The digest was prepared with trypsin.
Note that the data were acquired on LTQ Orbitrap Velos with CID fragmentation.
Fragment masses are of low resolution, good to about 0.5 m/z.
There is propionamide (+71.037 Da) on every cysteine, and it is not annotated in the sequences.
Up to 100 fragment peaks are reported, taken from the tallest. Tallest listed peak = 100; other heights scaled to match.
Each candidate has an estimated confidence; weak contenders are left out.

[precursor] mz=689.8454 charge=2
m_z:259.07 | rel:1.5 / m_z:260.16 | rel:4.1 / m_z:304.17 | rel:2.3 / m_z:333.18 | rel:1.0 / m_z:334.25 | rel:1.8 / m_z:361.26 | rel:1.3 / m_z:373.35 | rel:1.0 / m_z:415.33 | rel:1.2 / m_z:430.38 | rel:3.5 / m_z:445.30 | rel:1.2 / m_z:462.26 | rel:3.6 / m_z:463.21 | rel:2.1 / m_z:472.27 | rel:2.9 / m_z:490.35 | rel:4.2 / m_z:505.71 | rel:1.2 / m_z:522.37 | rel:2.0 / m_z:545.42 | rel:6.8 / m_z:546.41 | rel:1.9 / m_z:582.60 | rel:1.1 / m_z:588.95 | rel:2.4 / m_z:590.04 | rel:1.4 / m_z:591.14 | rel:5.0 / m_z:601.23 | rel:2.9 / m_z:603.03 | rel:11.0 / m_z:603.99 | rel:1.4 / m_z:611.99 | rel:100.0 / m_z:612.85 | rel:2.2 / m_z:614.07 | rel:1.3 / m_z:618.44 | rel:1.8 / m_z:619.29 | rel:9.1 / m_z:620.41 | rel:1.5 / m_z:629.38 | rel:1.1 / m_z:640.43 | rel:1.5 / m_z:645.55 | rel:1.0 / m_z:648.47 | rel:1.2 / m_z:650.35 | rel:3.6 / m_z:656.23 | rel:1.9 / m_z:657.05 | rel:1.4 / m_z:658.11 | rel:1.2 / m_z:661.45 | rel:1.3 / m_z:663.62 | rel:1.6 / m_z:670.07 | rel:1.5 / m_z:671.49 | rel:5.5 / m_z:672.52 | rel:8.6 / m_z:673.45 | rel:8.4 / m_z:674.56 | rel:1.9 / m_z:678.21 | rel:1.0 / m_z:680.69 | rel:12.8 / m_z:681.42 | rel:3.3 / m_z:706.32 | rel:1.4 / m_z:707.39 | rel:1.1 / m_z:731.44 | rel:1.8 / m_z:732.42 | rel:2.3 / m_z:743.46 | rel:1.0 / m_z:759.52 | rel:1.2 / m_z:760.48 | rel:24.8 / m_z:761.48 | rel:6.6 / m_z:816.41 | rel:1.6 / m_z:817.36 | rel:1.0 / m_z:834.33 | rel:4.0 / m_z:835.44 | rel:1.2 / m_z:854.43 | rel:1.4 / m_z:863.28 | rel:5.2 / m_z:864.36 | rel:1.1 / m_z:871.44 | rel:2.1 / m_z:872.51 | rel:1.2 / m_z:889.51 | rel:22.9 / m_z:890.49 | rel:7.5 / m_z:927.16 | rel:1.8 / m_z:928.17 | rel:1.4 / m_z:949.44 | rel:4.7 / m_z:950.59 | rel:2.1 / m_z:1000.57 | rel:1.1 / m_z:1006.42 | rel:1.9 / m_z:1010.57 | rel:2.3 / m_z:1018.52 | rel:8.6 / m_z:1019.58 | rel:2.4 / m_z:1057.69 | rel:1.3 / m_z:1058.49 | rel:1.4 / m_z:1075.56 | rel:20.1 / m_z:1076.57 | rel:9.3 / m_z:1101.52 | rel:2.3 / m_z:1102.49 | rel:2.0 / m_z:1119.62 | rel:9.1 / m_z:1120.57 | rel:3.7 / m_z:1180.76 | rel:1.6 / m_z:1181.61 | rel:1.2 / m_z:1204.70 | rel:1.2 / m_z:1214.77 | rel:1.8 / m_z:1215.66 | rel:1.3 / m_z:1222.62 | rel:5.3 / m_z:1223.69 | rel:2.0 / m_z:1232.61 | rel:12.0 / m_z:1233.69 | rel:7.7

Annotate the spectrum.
{"y(2)": 260.16, "y(4)": 430.38, "y(5)": 545.42, "y(6)": 673.45, "y(7)": 760.48, "y(8)": 889.51, "y(9)": 1018.52, "y(10)": 1075.56, "y(11)": 1222.62, "y(11)++": 611.99, "b(3)": 304.17, "b(5)": 490.35, "b(6)": 619.29, "b(8)": 834.33, "b(9)": 949.44, "b(11)": 1119.62, "b(12)": 1232.61, "y(8)-H2O": 871.44, "y(11)-H2O++": 603.03, "b(5)-H2O": 472.27, "b(6)-H2O": 601.23, "b(11)-H2O": 1101.52, "a(5)": 462.26, "precursor-H2O++": 680.69, "y(5) iso1": 546.41, "b(6) iso1": 620.41, "y(6) iso1": 674.56, "y(7) iso1": 761.48, "b(8) iso1": 835.44, "y(8) iso1": 890.49, "b(9) iso1": 950.59, "y(9) iso1": 1019.58, "y(10) iso1": 1076.57, "b(11) iso1": 1120.57, "y(11) iso1": 1223.69, "b(12) iso1": 1233.69}

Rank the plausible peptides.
{"GVFGEESQDGLIK": "confident"}

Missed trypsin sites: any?
Zero.

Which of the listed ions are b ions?
b3, b5, b6, b8, b9, b11 and b12.

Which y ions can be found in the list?
y2, y4, y5, y6, y7, y8, y9, y10 and y11.

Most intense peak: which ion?
The identity of the m/z 611.99 peak is y(11)++: the last 11 residues (FGEESQDGLIK), charge 2+.